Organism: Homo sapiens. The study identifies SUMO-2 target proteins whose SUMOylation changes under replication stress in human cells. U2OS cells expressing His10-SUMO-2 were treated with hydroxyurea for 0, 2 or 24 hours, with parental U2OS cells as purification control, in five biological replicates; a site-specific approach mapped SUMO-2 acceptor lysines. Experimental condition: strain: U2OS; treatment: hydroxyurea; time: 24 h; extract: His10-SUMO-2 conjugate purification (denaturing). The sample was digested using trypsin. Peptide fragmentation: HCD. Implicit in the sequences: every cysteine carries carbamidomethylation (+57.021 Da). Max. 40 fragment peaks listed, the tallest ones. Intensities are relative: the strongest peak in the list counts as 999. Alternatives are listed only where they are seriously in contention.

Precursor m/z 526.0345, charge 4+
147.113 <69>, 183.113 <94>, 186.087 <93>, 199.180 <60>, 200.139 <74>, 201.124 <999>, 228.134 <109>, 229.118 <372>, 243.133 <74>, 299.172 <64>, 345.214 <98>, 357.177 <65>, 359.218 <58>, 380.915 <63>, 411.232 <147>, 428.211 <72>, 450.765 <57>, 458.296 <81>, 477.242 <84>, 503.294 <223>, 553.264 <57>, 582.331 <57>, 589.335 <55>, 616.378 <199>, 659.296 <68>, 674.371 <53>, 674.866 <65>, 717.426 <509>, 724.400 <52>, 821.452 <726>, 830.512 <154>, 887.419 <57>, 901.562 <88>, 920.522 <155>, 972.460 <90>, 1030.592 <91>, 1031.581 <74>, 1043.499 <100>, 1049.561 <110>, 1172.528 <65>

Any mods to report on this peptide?
None.

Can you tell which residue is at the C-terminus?
That is lysine (K).

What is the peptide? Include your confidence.
VEMERQNLAEAITLAERK
Posterior probability: 0.99

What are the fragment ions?
  147.113 y1
  200.139 int NL-CO
  201.124 a2
  228.134 int NL
  229.118 b2
  299.172 int NLA
  359.218 y6++
  428.211 int NLAE
  503.294 y4
  616.378 y5
  717.426 y6
  830.512 y7
  1030.592 y9
Likely interfering peptide: DLANLEVPHELPTK, charge 3, m/z 525.95; its peaks: y3 345.214, y4 458.296, y6 724.400, y7 821.452, y8 920.522, y9 1049.561